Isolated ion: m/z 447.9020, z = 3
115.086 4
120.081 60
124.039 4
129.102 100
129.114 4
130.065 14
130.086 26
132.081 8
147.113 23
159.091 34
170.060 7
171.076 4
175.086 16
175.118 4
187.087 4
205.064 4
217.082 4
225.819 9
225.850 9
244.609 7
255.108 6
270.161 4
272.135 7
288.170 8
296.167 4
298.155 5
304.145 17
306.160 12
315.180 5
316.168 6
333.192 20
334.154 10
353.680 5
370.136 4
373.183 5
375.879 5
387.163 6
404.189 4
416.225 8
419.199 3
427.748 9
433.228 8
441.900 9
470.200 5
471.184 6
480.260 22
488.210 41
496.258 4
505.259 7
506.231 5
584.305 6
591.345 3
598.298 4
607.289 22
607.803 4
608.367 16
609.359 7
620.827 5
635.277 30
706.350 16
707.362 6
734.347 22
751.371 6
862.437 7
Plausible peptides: {"TDRDFVKFWK": 0.99}
Mods: none
Chemical formula: C64H92N16O16
Monoisotopic mass: 1340.6877 Da
Precursor mass error: -2.6 ppm
Matched intensity: 69%
Backbone bonds with an ion: 9 of 9
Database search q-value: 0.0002
Protein: AT-rich interactive domain-containing protein 2 (ARID2, Q68CP9)
Protein positions: 229-238
Protein's organism: Homo sapiens
Precursor neutral mass: 1340.684 Da
Stretches of unproven order: none
Annotated peaks: 147.113 = y_1 +K | 333.192 = y_2 +W | 480.260 = y_3 +F | 427.748 = y_6^2 +FVK | 375.879 = y_8^3 +RD | 620.827 = y_9^2 +D | 217.082 = b_2 +TD | 373.183 = b_3 +R | 488.210 = b_4 +D | 244.609 = b_4^2 | 635.277 = b_5 +F | 734.347 = b_6 +V | 862.437 = b_7 +K | 505.259 = b_8^2 +F | 598.298 = b_9^2 +W | 129.102 = y_1-18 | 130.086 = y_1-17 | 315.180 = y_2-18 | 316.168 = y_2-17 | 296.167 = y_4-17^2 | 470.200 = b_4-18 | 471.184 = b_4-17 | 496.258 = b_8-18^2 | 706.350 = a_6 | 441.900 = parent-18^3 | 272.135 = int. DR | 306.160 = int. FW-28 | 334.154 = int. FW | 387.163 = int. DRD | 120.081 = F immonium | 129.114 = R immonium | 159.091 = W immonium

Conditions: Sample origin: Homo sapiens. The sample: strain: Expi293F; material: purified recombinant PBAF complex bound to acetylated nucleosome; treatment: DSS cross-linking with ADP-BeF3. Enzymatic digestion was performed using trypsin. The instrument was Q Exactive, and the fragmentation method was HCD.